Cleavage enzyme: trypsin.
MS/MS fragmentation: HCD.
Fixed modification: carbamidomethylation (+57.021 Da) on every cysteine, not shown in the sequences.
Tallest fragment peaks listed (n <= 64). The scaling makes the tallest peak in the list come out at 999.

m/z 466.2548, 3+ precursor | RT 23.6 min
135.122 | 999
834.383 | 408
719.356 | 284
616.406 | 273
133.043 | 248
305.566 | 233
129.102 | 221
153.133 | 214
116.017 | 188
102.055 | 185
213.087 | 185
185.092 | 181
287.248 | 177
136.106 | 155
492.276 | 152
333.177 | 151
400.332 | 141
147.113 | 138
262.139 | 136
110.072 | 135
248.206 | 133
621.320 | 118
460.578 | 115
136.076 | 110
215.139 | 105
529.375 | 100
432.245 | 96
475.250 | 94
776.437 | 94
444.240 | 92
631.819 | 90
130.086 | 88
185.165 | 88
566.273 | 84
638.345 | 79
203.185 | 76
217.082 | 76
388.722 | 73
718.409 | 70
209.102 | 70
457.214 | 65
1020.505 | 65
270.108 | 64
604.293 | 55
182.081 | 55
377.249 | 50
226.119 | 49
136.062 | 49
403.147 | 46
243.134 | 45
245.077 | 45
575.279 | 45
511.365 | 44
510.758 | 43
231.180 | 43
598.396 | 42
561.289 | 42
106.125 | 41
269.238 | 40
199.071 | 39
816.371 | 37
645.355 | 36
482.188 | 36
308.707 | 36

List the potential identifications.
K(+6)LEDECSELK(+6)K(+6) (0.99)

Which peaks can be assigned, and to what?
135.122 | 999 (y_1-H2O)
834.383 | 408 (?)
719.356 | 284 (?)
616.406 | 273 (y_5)
133.043 | 248 (immonium C(cam))
305.566 | 233 (?)
129.102 | 221 (?)
153.133 | 214 (y_1)
116.017 | 188 (?)
102.055 | 185 (immonium E)
213.087 | 185 (?)
185.092 | 181 (?)
287.248 | 177 (y_2)
136.106 | 155 (y_1-NH3)
492.276 | 152 (b_4)
333.177 | 151 (?)
400.332 | 141 (y_3)
147.113 | 138 (?)
262.139 | 136 (?)
110.072 | 135 (?)
248.206 | 133 (b_2)
621.320 | 118 (b_5)
460.578 | 115 (prec-NH3+++)
136.076 | 110 (?)
215.139 | 105 (?)
529.375 | 100 (y_4)
432.245 | 96 (?)
475.250 | 94 (b_4-NH3)
776.437 | 94 (y_6)
444.240 | 92 (y_7-H2O++)
631.819 | 90 (y_10++)
130.086 | 88 (?)
185.165 | 88 (?)
566.273 | 84 (y_9-H2O++)
638.345 | 79 (?)
203.185 | 76 (?)
217.082 | 76 (?)
388.722 | 73 (y_6++)
718.409 | 70 (?)
209.102 | 70 (?)
457.214 | 65 (?)
1020.505 | 65 (y_8)
270.108 | 64 (?)
604.293 | 55 (b_5-NH3)
182.081 | 55 (?)
377.249 | 50 (b_3)
226.119 | 49 (?)
136.062 | 49 (?)
403.147 | 46 (?)
243.134 | 45 (?)
245.077 | 45 (?)
575.279 | 45 (y_9++)
511.365 | 44 (y_4-H2O)
510.758 | 43 (y_8++)
231.180 | 43 (b_2-NH3)
598.396 | 42 (y_5-H2O)
561.289 | 42 (?)
106.125 | 41 (?)
269.238 | 40 (y_2-H2O)
199.071 | 39 (?)
816.371 | 37 (?)
645.355 | 36 (?)
482.188 | 36 (?)
308.707 | 36 (y_5++)

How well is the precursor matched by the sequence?
Theoretical m/z 466.2544; mass error +0.9 ppm.